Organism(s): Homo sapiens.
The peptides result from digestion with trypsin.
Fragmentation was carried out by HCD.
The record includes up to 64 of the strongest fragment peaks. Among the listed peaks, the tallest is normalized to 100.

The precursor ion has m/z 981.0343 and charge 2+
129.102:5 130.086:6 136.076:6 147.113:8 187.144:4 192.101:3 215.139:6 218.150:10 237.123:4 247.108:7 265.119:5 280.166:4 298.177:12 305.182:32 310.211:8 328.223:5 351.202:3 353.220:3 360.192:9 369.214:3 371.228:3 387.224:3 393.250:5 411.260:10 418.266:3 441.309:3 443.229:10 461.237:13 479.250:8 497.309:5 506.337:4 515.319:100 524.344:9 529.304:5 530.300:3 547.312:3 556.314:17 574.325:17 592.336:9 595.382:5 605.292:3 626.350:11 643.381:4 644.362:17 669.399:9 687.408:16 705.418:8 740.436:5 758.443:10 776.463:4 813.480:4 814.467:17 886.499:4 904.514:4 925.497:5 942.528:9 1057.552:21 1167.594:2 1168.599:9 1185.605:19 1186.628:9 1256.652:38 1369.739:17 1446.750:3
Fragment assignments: 147.113 = y(1) +K, 218.150 = y(2) +A, 305.182 = y(3) +S, 418.266 = y(4) +L, 515.319 = y(5) +P, 644.362 = y(6) +Q[Deamidated], 814.467 = y(8) +GL, 942.528 = y(9) +Q, 1057.552 = y(10) +D, 1185.605 = y(11) +Q, 1256.652 = y(12) +A, 1369.739 = y(13) +L, 265.119 = b(2) +YT, 479.250 = b(4) +LT, 592.336 = b(5) +L, 705.418 = b(6) +L, 776.463 = b(7) +A, 904.514 = b(8) +Q, 1446.750 = b(13), 129.102 = y(1)-18, 130.086 = y(1)-17, 497.309 = y(5)-18, 626.350 = y(6)-18, 925.497 = y(9)-17, 1167.594 = y(11)-18, 247.108 = b(2)-18, 360.192 = b(3)-18, 461.237 = b(4)-18, 574.325 = b(5)-18, 687.408 = b(6)-18, 758.443 = b(7)-18, 886.499 = b(8)-18, 237.123 = a(2), 187.144 = internal TL-28, 215.139 = internal TL, 280.166 = internal PLS-18, 298.177 = internal PLS, 310.211 = internal LTL-18, 328.223 = internal LTL, 369.214 = internal PLSA, 441.309 = internal LTLL, 136.076 = imm. Y
Candidate: YTLTLLAQDQGLQ[Deamidated]PLSAK (very high, 98%)
Modified residues: deamidation on Q13; Molecular formula: C88H145N21O29; Calculated monoisotopic mass: 1960.0517 Da; Matched intensity: 79%; Bonds covered: 14 of 17; Taxon: Homo sapiens